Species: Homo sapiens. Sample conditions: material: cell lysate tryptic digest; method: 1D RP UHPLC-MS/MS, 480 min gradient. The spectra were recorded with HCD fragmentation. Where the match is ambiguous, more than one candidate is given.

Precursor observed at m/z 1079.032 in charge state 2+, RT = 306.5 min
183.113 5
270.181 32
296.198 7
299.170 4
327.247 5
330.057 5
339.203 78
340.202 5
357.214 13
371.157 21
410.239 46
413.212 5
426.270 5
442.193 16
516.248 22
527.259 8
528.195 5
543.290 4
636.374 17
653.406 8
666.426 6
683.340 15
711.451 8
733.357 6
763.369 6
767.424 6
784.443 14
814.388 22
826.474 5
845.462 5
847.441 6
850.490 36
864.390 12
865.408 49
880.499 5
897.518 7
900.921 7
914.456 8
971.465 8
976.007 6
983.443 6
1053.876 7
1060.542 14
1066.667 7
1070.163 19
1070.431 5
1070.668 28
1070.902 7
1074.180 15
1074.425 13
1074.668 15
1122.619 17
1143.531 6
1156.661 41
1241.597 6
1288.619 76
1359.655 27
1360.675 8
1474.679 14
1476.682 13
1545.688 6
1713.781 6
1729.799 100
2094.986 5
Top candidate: (+43.01)-IISAPSADAPMFVMGVNHEK, almost certain
Matched intensity: 52% | Backbone bonds with an ion: 10 of 19 | Protein match: Glyceraldehyde-3-phosphate dehydrogenase (GAPDH, P04406) | Residues whose order the peaks leave open: I1-I2, P5-D8, P10-M11, F12-V13, G15-V16, H18-K20
Fragment matches:
183.113 5 none
270.181 32 b2
296.198 7 none
299.170 4 none
327.247 5 none
330.057 5 none
339.203 78 b3-H2O
340.202 5 none
357.214 13 b3
371.157 21 internal-PSAD
410.239 46 b4-H2O
413.212 5 y3
426.270 5 none
442.193 16 internal-PSADA
516.248 22 none
527.259 8 y4
528.195 5 none
543.290 4 none
636.374 17 none
653.406 8 none
666.426 6 none
683.340 15 y6
711.451 8 none
733.357 6 none
763.369 6 none
767.424 6 none
784.443 14 none
814.388 22 y7
826.474 5 none
845.462 5 none
847.441 6 none
850.490 36 none
864.390 12 none
865.408 49 y16++
880.499 5 none
897.518 7 none
900.921 7 y17++
914.456 8 none
971.465 8 none
976.007 6 none
983.443 6 none
1053.876 7 none
1060.542 14 y9
1066.667 7 none
1070.163 19 none
1070.431 5 none
1070.668 28 none
1070.902 7 none
1074.180 15 none
1074.425 13 none
1074.668 15 none
1122.619 17 none
1143.531 6 none
1156.661 41 none
1241.597 6 none
1288.619 76 y11
1359.655 27 y12
1360.675 8 none
1474.679 14 none
1476.682 13 none
1545.688 6 none
1713.781 6 none
1729.799 100 y16
2094.986 5 none